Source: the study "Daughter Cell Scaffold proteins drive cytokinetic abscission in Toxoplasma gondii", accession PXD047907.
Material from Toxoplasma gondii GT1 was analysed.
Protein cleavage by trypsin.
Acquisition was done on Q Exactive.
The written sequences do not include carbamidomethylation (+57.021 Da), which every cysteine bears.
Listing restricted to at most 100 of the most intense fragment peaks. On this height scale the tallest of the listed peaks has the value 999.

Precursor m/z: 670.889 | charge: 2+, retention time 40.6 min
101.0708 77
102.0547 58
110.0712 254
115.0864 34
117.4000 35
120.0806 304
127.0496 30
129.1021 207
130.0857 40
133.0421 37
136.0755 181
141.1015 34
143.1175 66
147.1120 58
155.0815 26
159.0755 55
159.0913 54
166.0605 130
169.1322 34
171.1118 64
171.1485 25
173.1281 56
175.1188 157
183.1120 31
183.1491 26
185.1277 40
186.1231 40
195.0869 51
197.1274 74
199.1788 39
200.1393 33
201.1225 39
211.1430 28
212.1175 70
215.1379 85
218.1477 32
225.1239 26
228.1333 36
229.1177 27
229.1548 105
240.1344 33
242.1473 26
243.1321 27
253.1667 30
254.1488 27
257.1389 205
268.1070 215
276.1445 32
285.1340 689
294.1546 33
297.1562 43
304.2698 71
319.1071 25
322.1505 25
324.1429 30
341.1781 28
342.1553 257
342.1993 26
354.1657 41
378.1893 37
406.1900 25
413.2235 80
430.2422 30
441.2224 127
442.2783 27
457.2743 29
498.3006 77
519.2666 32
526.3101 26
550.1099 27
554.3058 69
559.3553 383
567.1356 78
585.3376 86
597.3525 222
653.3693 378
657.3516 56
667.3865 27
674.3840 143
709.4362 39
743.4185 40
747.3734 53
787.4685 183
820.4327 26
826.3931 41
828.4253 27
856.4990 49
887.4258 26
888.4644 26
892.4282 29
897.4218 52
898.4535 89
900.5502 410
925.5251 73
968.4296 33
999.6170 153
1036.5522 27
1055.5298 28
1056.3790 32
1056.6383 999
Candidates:
#1 FHGVLIDTGLLR, probability 0.99
Mods: none
Chemical formula: C62H101N17O16
Bonds covered: 8 of 11
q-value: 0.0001
Protein: GMP synthase [glutamine-hydrolyzing] (TGGT1_230450, S7WIM0)
Position in protein: 295-306
Taxon: Toxoplasma gondii
Order taken from the database: T8-L11
Annotation:
  110.0712 immonium H
  120.0806 immonium F
  143.1175 int(GL-CO)
  159.0755 int(TG)
  171.1118 int(GL)
  175.1188 y(1)
  195.0869 int(HG)
  201.1225 int(ID-CO)
  229.1177 int(ID)
  257.1389 a(2)
  285.1340 b(2)
  294.1546 int(HGV)
  324.1429 b(3)-H2O
  342.1553 b(3)
  342.1993 int(LID)
  441.2224 b(4)
  526.3101 a(5)
  554.3058 b(5)
  559.3553 y(5)
  597.3525 y(11)++
  657.3516 y(6)-NH3
  667.3865 b(6)
  674.3840 y(6)
  787.4685 y(7)
  900.5502 y(8)
  999.6170 y(9)
  1056.6383 y(10)